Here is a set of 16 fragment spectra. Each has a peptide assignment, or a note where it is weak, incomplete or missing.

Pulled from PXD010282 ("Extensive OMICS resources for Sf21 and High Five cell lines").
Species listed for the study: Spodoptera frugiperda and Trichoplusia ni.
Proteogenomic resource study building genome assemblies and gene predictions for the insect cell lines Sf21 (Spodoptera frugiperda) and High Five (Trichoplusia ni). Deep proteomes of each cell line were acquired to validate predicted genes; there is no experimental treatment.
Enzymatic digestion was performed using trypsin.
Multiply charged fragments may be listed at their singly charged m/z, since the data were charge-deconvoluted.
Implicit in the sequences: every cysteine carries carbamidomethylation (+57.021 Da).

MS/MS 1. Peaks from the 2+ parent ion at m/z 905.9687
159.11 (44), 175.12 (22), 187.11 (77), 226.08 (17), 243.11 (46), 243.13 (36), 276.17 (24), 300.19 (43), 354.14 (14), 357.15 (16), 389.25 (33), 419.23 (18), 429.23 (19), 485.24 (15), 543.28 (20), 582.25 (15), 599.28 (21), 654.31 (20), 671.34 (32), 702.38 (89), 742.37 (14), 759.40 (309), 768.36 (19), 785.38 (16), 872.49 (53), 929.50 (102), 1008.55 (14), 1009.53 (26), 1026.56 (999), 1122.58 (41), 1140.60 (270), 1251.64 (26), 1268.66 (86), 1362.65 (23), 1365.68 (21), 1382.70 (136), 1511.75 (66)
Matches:
1. SVLENQNPGLGPSELTR (99%)
What each peak is:
159.11 44 a2
175.12 22 y1
187.11 77 b2
226.08 17 n/a
243.11 46 internal NQ
243.13 36 internal LE
276.17 24 y2
300.19 43 b3
354.14 14 n/a
357.15 16 internal NQN
389.25 33 y3
419.23 18 n/a
429.23 19 b4
485.24 15 internal LENQ
543.28 20 b5
582.25 15 n/a
599.28 21 n/a
654.31 20 b6-17
671.34 32 b6
702.38 89 y6
742.37 14 y7-17
759.40 309 y7
768.36 19 b7-17
785.38 16 b7
872.49 53 y8
929.50 102 y9
1008.55 14 y10-18
1009.53 26 y10-17
1026.56 999 y10
1122.58 41 y11-18
1140.60 270 y11
1251.64 26 y12-17
1268.66 86 y12
1362.65 23 n/a
1365.68 21 y13-17
1382.70 136 y13
1511.75 66 y14

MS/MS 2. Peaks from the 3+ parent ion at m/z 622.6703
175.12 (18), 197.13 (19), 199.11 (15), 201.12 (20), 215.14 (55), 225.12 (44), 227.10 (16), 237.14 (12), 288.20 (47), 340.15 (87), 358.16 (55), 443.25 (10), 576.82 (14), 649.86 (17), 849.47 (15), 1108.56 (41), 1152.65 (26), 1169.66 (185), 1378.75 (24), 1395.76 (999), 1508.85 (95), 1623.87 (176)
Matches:
1. ELDIPEPTVIRGEELR (90%)
What each peak is:
175.12 18 y1
197.13 19 n/a
199.11 15 internal PT
201.12 20 internal TV
215.14 55 a2
225.12 44 b2-18
227.10 16 internal PE
237.14 12 n/a
288.20 47 y2
340.15 87 b3-18
358.16 55 b3
443.25 10 n/a
576.82 14 y10-17(2+)
649.86 17 y11(2+)
849.47 15 n/a
1108.56 41 n/a
1152.65 26 y10-17
1169.66 185 y10
1378.75 24 n/a
1395.76 999 y12
1508.85 95 y13
1623.87 176 y14

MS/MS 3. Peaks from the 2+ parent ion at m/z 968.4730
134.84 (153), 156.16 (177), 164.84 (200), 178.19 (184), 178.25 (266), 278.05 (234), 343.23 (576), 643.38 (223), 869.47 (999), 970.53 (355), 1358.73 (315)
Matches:
1. TPM(ox)TMSTSITPETQAPVK (45%)
2. TPMTM(ox)STSITPETQAPVK (40%)
The site of the modification is ambiguous.
What each peak is, taking the likeliest candidate:
134.84 153 n/a
156.16 177 n/a
164.84 200 n/a
178.19 184 n/a
178.25 266 n/a
278.05 234 n/a
343.23 576 y3
643.38 223 y6
869.47 999 y8
970.53 355 y9
1358.73 315 y13

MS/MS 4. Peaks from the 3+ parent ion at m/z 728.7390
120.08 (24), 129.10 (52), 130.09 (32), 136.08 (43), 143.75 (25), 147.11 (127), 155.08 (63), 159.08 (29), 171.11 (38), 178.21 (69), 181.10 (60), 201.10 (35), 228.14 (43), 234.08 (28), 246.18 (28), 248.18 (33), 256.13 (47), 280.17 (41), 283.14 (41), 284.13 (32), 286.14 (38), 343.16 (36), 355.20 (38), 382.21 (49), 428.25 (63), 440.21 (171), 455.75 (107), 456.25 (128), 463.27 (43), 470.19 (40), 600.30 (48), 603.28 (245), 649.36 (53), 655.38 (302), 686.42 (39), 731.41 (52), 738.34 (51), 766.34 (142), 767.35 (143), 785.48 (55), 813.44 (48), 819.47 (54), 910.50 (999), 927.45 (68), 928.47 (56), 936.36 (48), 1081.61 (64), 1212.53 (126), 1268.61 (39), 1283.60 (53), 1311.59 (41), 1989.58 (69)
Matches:
1. GEVGLPGLPGQVGLPGTPGTVGPK (90%)
What each peak is:
120.08 24 n/a
129.10 52 y1-18
130.09 32 y1-17
136.08 43 n/a
143.75 25 n/a
147.11 127 y1
155.08 63 internal PG
159.08 29 a2
171.11 38 internal GL
178.21 69 n/a
181.10 60 n/a
201.10 35 n/a
228.14 43 internal QV
234.08 28 n/a
246.18 28 n/a
248.18 33 n/a
256.13 47 internal PGT
280.17 41 n/a
283.14 41 internal PGQ
284.13 32 n/a
286.14 38 b3
343.16 36 b4
355.20 38 n/a
382.21 49 internal PGQV
428.25 63 a5
440.21 171 n/a
455.75 107 y10(2+)
456.25 128 b5
463.27 43 n/a
470.19 40 n/a
600.30 48 n/a
603.28 245 n/a
649.36 53 n/a
655.38 302 y7
686.42 39 n/a
731.41 52 y16(2+)
738.34 51 n/a
766.34 142 n/a
767.35 143 n/a
785.48 55 n/a
813.44 48 y9
819.47 54 n/a
910.50 999 y10
927.45 68 n/a
928.47 56 n/a
936.36 48 n/a
1081.61 64 n/a
1212.53 126 n/a
1268.61 39 n/a
1283.60 53 n/a
1311.59 41 n/a
1989.58 69 n/a

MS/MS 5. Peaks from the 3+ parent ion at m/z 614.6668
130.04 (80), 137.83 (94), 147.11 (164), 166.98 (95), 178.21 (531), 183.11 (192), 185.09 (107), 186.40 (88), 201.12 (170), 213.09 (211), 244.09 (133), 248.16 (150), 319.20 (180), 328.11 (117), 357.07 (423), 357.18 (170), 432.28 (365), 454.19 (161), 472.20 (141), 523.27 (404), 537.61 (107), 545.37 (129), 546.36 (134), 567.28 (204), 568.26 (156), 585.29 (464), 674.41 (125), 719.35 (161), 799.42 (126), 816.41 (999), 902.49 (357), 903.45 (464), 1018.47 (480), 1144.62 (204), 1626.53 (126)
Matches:
1. EVENLILENNELLATK (99%)
What each peak is:
130.04 80 n/a
137.83 94 n/a
147.11 164 y1
166.98 95 n/a
178.21 531 n/a
183.11 192 n/a
185.09 107 n/a
186.40 88 n/a
201.12 170 a2
213.09 211 n/a
244.09 133 n/a
248.16 150 y2
319.20 180 y3
328.11 117 n/a
357.07 423 n/a
357.18 170 internal ENL
432.28 365 y4
454.19 161 b4-18
472.20 141 b4
523.27 404 n/a
537.61 107 n/a
545.37 129 y5
546.36 134 n/a
567.28 204 b5-18
568.26 156 b5-17
585.29 464 b5
674.41 125 y6
719.35 161 n/a
799.42 126 n/a
816.41 999 n/a
902.49 357 y8
903.45 464 n/a
1018.47 480 n/a
1144.62 204 y10
1626.53 126 n/a

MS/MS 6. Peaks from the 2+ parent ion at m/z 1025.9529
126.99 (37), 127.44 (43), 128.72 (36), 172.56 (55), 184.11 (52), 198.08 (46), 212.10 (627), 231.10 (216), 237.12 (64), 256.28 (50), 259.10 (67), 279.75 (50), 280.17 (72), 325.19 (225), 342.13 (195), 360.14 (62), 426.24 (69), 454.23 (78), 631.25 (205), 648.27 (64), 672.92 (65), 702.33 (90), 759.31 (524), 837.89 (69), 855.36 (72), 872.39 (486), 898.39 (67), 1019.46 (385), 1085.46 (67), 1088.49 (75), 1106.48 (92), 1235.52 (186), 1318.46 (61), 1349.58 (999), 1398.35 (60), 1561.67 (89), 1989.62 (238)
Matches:
1. TYNDHQLFSENPNIEET (90%)
What each peak is:
126.99 37 n/a
127.44 43 n/a
128.72 36 n/a
172.56 55 n/a
184.11 52 internal NP-28
198.08 46 n/a
212.10 627 internal NP
231.10 216 y2-18
237.12 64 a2
256.28 50 n/a
259.10 67 n/a
279.75 50 n/a
280.17 72 n/a
325.19 225 internal PNI
342.13 195 n/a
360.14 62 y3-18
426.24 69 n/a
454.23 78 internal PNIE
631.25 205 b5
648.27 64 n/a
672.92 65 n/a
702.33 90 y6
759.31 524 b6
837.89 69 n/a
855.36 72 b7-17
872.39 486 b7
898.39 67 n/a
1019.46 385 b8
1085.46 67 n/a
1088.49 75 b9-18
1106.48 92 b9
1235.52 186 b10
1318.46 61 n/a
1349.58 999 b11
1398.35 60 n/a
1561.67 89 n/a
1989.62 238 n/a

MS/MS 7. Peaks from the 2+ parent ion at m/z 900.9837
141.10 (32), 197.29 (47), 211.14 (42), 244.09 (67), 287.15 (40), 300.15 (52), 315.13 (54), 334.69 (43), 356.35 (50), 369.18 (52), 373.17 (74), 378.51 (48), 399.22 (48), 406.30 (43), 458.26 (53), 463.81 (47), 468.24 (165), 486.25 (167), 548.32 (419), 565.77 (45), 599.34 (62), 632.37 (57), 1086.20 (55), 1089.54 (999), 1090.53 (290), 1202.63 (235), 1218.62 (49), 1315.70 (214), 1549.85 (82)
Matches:
1. SVDALILPPMTDPIYR (90%)
What each peak is:
141.10 32 n/a
197.29 47 n/a
211.14 42 internal LP
244.09 67 n/a
287.15 40 n/a
300.15 52 internal DAL
315.13 54 n/a
334.69 43 n/a
356.35 50 n/a
369.18 52 n/a
373.17 74 b4
378.51 48 n/a
399.22 48 n/a
406.30 43 n/a
458.26 53 a5
463.81 47 n/a
468.24 165 b5-18
486.25 167 b5
548.32 419 y4
565.77 45 n/a
599.34 62 b6
632.37 57 n/a
1086.20 55 n/a
1089.54 999 y9
1090.53 290 n/a
1202.63 235 y10
1218.62 49 n/a
1315.70 214 y11
1549.85 82 n/a

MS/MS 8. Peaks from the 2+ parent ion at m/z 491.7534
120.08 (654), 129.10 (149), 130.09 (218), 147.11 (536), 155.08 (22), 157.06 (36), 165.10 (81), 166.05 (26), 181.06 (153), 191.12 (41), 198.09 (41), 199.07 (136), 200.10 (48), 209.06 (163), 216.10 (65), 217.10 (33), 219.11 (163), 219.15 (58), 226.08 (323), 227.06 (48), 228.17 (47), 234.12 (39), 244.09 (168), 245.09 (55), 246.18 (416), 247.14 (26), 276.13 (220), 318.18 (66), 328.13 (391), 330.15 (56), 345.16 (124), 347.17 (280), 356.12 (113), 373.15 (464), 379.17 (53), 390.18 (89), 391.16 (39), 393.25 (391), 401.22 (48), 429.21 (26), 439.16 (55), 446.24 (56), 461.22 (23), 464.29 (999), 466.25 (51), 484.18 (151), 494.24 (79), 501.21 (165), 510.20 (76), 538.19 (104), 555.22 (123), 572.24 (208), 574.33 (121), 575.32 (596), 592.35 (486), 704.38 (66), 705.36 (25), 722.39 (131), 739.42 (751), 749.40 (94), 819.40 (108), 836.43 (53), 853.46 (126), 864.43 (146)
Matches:
1. ENFQAFVK (99%)
What each peak is:
120.08 654 imm(F)
129.10 149 y1-18
130.09 218 y1-17
147.11 536 y1
155.08 22 n/a
157.06 36 n/a
165.10 81 n/a
166.05 26 n/a
181.06 153 n/a
191.12 41 internal AF-28
198.09 41 n/a
199.07 136 n/a
200.10 48 internal QA
209.06 163 n/a
216.10 65 a2
217.10 33 n/a
219.11 163 internal AF
219.15 58 internal FV-28
226.08 323 b2-18
227.06 48 b2-17
228.17 47 y2-18
234.12 39 n/a
244.09 168 b2
245.09 55 n/a
246.18 416 y2
247.14 26 internal FV
276.13 220 internal FQ
318.18 66 internal AFV
328.13 391 n/a
330.15 56 n/a
345.16 124 n/a
347.17 280 internal FQA
356.12 113 n/a
373.15 464 b3-18
379.17 53 n/a
390.18 89 internal NFQ
391.16 39 b3
393.25 391 y3
401.22 48 n/a
429.21 26 n/a
439.16 55 n/a
446.24 56 internal QAFV
461.22 23 internal NFQA
464.29 999 y4
466.25 51 n/a
484.18 151 n/a
494.24 79 internal FQAF
501.21 165 b4-18
510.20 76 n/a
538.19 104 n/a
555.22 123 n/a
572.24 208 b5-18
574.33 121 n/a
575.32 596 y5-17
592.35 486 y5
704.38 66 n/a
705.36 25 n/a
722.39 131 y6-17
739.42 751 y6
749.40 94 n/a
819.40 108 n/a
836.43 53 y7-17
853.46 126 y7
864.43 146 n/a

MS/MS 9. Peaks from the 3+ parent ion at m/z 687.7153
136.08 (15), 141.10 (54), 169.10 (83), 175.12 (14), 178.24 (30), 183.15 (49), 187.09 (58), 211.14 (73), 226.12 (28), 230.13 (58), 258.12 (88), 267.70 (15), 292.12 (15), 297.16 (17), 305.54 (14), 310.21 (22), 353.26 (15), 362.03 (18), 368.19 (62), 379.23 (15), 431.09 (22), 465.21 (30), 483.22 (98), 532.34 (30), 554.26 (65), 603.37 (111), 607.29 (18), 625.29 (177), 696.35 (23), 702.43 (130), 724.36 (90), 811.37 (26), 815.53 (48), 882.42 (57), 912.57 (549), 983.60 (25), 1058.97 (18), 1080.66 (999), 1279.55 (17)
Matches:
1. AWPGAAADAAVPAPLVALMLR (98%)
What each peak is:
136.08 15 n/a
141.10 54 internal PA-28
169.10 83 internal PA
175.12 14 y1
178.24 30 n/a
183.15 49 internal PL-28
187.09 58 n/a
211.14 73 internal PL
226.12 28 internal PGA
230.13 58 a2
258.12 88 b2
267.70 15 n/a
292.12 15 n/a
297.16 17 internal PGAA
305.54 14 n/a
310.21 22 internal PLV
353.26 15 n/a
362.03 18 n/a
368.19 62 internal PGAAA
379.23 15 n/a
431.09 22 n/a
465.21 30 n/a
483.22 98 internal PGAAAD
532.34 30 y4
554.26 65 n/a
603.37 111 y5
607.29 18 b7-18
625.29 177 n/a
696.35 23 n/a
702.43 130 y6
724.36 90 n/a
811.37 26 b9
815.53 48 y7
882.42 57 b10
912.57 549 y8
983.60 25 y9
1058.97 18 n/a
1080.66 999 y10
1279.55 17 n/a

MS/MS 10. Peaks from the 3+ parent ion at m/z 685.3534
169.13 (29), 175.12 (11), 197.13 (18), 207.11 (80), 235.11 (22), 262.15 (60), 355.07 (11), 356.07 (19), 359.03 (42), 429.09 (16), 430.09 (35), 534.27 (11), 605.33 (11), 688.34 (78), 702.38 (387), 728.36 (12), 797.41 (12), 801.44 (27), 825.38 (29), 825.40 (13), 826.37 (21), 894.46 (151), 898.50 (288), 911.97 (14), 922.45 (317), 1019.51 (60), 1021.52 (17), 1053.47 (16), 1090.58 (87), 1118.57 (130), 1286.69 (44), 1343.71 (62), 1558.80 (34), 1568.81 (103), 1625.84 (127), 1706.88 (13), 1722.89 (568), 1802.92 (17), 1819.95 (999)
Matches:
1. SFPPGPQGPGPHPVPTIESR (99%)
What each peak is:
169.13 29 internal PV-28
175.12 11 y1
197.13 18 internal PV
207.11 80 a2
235.11 22 b2
262.15 60 y2
355.07 11 n/a
356.07 19 n/a
359.03 42 n/a
429.09 16 n/a
430.09 35 n/a
534.27 11 internal PPGPQG
605.33 11 y5
688.34 78 n/a
702.38 387 y6
728.36 12 n/a
797.41 12 n/a
801.44 27 y7
825.38 29 n/a
825.40 13 n/a
826.37 21 n/a
894.46 151 n/a
898.50 288 y8
911.97 14 n/a
922.45 317 n/a
1019.51 60 n/a
1021.52 17 n/a
1053.47 16 n/a
1090.58 87 n/a
1118.57 130 n/a
1286.69 44 y12
1343.71 62 y13
1558.80 34 n/a
1568.81 103 y15
1625.84 127 y16
1706.88 13 n/a
1722.89 568 y17
1802.92 17 y18-17
1819.95 999 y18

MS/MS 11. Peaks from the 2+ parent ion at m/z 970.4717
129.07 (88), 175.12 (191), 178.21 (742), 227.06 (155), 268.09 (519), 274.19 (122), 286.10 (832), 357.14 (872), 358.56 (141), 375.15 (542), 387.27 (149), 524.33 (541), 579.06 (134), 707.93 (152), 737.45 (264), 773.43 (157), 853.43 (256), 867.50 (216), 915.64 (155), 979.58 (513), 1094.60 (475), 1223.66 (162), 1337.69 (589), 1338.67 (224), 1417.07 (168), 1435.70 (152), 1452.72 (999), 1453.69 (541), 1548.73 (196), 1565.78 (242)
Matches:
1. (ac)-SSSALDNEDLENVHLVR (99%)
What each peak is:
129.07 88 n/a
175.12 191 y1
178.21 742 n/a
227.06 155 n/a
268.09 519 n/a
274.19 122 y2
286.10 832 b3-18
357.14 872 b4-18
358.56 141 n/a
375.15 542 b4
387.27 149 y3
524.33 541 y4
579.06 134 n/a
707.93 152 n/a
737.45 264 y6
773.43 157 n/a
853.43 256 y15-18(2+)
867.50 216 n/a
915.64 155 n/a
979.58 513 y8
1094.60 475 y9
1223.66 162 y10
1337.69 589 y11
1338.67 224 n/a
1417.07 168 n/a
1435.70 152 y12-17
1452.72 999 y12
1453.69 541 n/a
1548.73 196 n/a
1565.78 242 y13

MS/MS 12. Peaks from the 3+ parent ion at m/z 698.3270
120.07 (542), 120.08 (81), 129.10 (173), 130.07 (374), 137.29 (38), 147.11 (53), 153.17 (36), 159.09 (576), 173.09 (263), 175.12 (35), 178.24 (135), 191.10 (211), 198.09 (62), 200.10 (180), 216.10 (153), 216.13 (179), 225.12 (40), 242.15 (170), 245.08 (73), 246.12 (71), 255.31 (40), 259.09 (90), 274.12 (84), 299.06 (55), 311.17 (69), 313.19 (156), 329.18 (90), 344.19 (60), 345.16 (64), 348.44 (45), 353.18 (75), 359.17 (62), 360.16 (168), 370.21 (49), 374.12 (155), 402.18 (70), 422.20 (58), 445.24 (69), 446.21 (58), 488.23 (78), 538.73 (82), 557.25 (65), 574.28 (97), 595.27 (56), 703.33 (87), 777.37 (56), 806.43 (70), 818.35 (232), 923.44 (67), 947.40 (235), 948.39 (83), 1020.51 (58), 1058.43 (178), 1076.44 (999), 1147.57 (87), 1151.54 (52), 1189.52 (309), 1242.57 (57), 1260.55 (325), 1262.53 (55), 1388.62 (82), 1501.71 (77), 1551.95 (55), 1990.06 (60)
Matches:
1. SKQTEEDEELAQLQSWAT (99%)
What each peak is:
120.07 542 y1
120.08 81 n/a
129.10 173 n/a
130.07 374 n/a
137.29 38 n/a
147.11 53 n/a
153.17 36 n/a
159.09 576 imm(W)
173.09 263 y2-18
175.12 35 n/a
178.24 135 n/a
191.10 211 y2
198.09 62 internal QS-18
200.10 180 internal AQ
216.10 153 internal QS
216.13 179 b2
225.12 40 n/a
242.15 170 internal QL
245.08 73 internal ED
246.12 71 internal SW-28
255.31 40 n/a
259.09 90 internal EE
274.12 84 internal SW
299.06 55 n/a
311.17 69 internal LQS-18
313.19 156 internal LAQ
329.18 90 internal LQS
344.19 60 b3
345.16 64 internal SWA
348.44 45 n/a
353.18 75 n/a
359.17 62 y3-18
360.16 168 n/a
370.21 49 internal QLQ
374.12 155 internal EED
402.18 70 internal QSW
422.20 58 n/a
445.24 69 b4
446.21 58 y4-18
488.23 78 n/a
538.73 82 b9(2+)
557.25 65 n/a
574.28 97 b5
595.27 56 b10(2+)
703.33 87 b6
777.37 56 n/a
806.43 70 n/a
818.35 232 b7
923.44 67 n/a
947.40 235 b8
948.39 83 n/a
1020.51 58 n/a
1058.43 178 b9-18
1076.44 999 b9
1147.57 87 n/a
1151.54 52 n/a
1189.52 309 b10
1242.57 57 n/a
1260.55 325 b11
1262.53 55 n/a
1388.62 82 b12
1501.71 77 b13
1551.95 55 n/a
1990.06 60 n/a

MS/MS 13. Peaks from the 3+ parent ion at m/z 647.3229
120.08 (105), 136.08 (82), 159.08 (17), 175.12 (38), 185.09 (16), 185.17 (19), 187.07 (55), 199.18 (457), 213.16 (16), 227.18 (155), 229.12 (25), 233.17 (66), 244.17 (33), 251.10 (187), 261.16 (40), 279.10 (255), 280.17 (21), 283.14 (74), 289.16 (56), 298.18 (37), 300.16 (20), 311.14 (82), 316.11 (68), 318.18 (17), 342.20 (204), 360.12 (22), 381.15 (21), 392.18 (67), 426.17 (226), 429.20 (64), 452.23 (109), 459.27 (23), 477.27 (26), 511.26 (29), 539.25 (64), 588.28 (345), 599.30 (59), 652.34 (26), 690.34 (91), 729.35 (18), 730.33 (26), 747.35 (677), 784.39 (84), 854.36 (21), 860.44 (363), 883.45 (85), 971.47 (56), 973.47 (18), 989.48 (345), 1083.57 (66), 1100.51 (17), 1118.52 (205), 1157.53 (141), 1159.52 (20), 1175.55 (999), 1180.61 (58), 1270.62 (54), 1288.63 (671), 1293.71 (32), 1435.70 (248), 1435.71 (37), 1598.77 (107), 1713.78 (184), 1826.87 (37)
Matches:
1. LLDYFLGEEIGTHYNR (99%)
What each peak is:
120.08 105 imm(F)
136.08 82 imm(Y)
159.08 17 internal GT
175.12 38 y1
185.09 16 n/a
185.17 19 n/a
187.07 55 internal GE
199.18 457 a2
213.16 16 n/a
227.18 155 b2
229.12 25 internal LD
233.17 66 internal FL-28
244.17 33 n/a
251.10 187 internal DY-28
261.16 40 internal FL
279.10 255 internal DY
280.17 21 n/a
283.14 74 internal YF-28
289.16 56 y2
298.18 37 n/a
300.16 20 internal LGE
311.14 82 internal YF
316.11 68 internal GEE
318.18 17 internal FLG
342.20 204 b3
360.12 22 n/a
381.15 21 n/a
392.18 67 internal LDY
426.17 226 internal DYF
429.20 64 internal LGEE
452.23 109 y3
459.27 23 n/a
477.27 26 n/a
511.26 29 n/a
539.25 64 internal LDYF
588.28 345 y10(2+)
599.30 59 n/a
652.34 26 b5
690.34 91 y5
729.35 18 y6-18
730.33 26 y6-17
747.35 677 y6
784.39 84 n/a
854.36 21 n/a
860.44 363 y7
883.45 85 n/a
971.47 56 y8-18
973.47 18 n/a
989.48 345 y8
1083.57 66 n/a
1100.51 17 y9-18
1118.52 205 y9
1157.53 141 y10-18
1159.52 20 n/a
1175.55 999 y10
1180.61 58 n/a
1270.62 54 y11-18
1288.63 671 y11
1293.71 32 n/a
1435.70 248 y12
1435.71 37 n/a
1598.77 107 y13
1713.78 184 y14
1826.87 37 y15

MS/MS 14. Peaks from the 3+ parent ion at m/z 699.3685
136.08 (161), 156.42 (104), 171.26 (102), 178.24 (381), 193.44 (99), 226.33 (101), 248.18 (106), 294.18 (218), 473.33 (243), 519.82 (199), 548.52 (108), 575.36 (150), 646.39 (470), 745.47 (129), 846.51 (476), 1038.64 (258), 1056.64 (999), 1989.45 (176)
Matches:
1. ADYEFDSIVPLTVASIISR (90%)
What each peak is:
136.08 161 imm(Y)
156.42 104 n/a
171.26 102 n/a
178.24 381 n/a
193.44 99 n/a
226.33 101 n/a
248.18 106 n/a
294.18 218 n/a
473.33 243 n/a
519.82 199 y10-18(2+)
548.52 108 n/a
575.36 150 y5
646.39 470 y6
745.47 129 y7
846.51 476 y8
1038.64 258 y10-18
1056.64 999 y10
1989.45 176 n/a

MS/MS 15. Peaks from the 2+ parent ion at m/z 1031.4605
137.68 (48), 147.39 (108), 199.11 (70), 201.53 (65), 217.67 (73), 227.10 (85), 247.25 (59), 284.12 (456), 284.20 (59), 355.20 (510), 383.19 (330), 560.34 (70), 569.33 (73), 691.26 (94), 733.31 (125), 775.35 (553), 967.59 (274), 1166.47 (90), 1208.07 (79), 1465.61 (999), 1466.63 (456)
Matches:
1. TLPEGVPSDDFEPSAEDEK (60%)
2. something unlisted (40%)
What each peak is:
137.68 48 n/a
147.39 108 n/a
199.11 70 n/a
201.53 65 n/a
217.67 73 n/a
227.10 85 n/a
247.25 59 n/a
284.12 456 internal PEG
284.20 59 a3
355.20 510 n/a
383.19 330 internal PEGV
560.34 70 n/a
569.33 73 n/a
691.26 94 internal PSDDFE
733.31 125 y13(2+)
775.35 553 y7
967.59 274 n/a
1166.47 90 y10
1208.07 79 n/a
1465.61 999 y13
1466.63 456 n/a

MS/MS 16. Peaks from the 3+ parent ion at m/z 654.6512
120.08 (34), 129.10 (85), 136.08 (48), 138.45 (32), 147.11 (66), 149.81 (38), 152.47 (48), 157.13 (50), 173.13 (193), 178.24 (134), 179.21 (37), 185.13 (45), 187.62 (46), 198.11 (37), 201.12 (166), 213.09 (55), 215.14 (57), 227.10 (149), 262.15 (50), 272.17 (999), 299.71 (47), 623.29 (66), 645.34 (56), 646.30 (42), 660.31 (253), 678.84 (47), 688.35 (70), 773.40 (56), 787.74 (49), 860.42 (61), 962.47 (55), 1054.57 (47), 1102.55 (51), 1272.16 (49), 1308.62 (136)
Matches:
1. KLGACSAPDTTSLSWDPR (90%)
What each peak is:
120.08 34 n/a
129.10 85 n/a
136.08 48 n/a
138.45 32 n/a
147.11 66 n/a
149.81 38 n/a
152.47 48 n/a
157.13 50 n/a
173.13 193 internal SL-28
178.24 134 n/a
179.21 37 n/a
185.13 45 n/a
187.62 46 n/a
198.11 37 n/a
201.12 166 internal SL
213.09 55 internal PD
215.14 57 n/a
227.10 149 n/a
262.15 50 n/a
272.17 999 y2
299.71 47 n/a
623.29 66 n/a
645.34 56 n/a
646.30 42 n/a
660.31 253 y5
678.84 47 n/a
688.35 70 b7
773.40 56 y6
787.74 49 n/a
860.42 61 y7
962.47 55 n/a
1054.57 47 n/a
1102.55 51 n/a
1272.16 49 n/a
1308.62 136 n/a